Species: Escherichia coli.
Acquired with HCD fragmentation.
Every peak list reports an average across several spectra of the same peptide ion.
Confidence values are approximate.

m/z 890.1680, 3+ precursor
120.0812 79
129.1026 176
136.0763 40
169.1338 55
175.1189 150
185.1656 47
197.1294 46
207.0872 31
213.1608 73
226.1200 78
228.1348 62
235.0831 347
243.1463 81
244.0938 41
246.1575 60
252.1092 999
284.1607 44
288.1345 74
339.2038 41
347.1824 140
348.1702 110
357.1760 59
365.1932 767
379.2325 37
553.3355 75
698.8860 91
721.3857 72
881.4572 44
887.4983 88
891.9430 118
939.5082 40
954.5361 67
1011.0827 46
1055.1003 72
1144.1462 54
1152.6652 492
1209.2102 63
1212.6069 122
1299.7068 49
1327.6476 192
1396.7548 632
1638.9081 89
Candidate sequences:
- NHLPVSIGVINKPGGGGAIGLSEIAAAR [90%]
PTMs: none | Calculated mass: 2667.4820 Da | Matched intensity: 78% | Backbone bonds with an ion: 10 of 27
Peaks accounted for:
120.0812 79 none
129.1026 176 none
136.0763 40 none
169.1338 55 int PV-CO
175.1189 150 y1
185.1656 47 int VI-CO
197.1294 46 int PV
207.0872 31 none
213.1608 73 int VI
226.1200 78 none
228.1348 62 int IN
235.0831 347 b2-NH3
243.1463 81 int NK
244.0938 41 none
246.1575 60 y2
252.1092 999 b2
284.1607 44 int PVS
288.1345 74 none
339.2038 41 none
347.1824 140 b3-H2O
348.1702 110 b3-NH3
357.1760 59 none
365.1932 767 b3
379.2325 37 none
553.3355 75 int PVSIGV
698.8860 91 y16++
721.3857 72 none
881.4572 44 none
887.4983 88 y9
891.9430 118 none
939.5082 40 none
954.5361 67 y21++
1011.0827 46 y22++
1055.1003 72 none
1144.1462 54 y25-NH3++
1152.6652 492 y25++
1209.2102 63 y26++
1212.6069 122 none
1299.7068 49 y15
1327.6476 192 none
1396.7548 632 y16
1638.9081 89 y18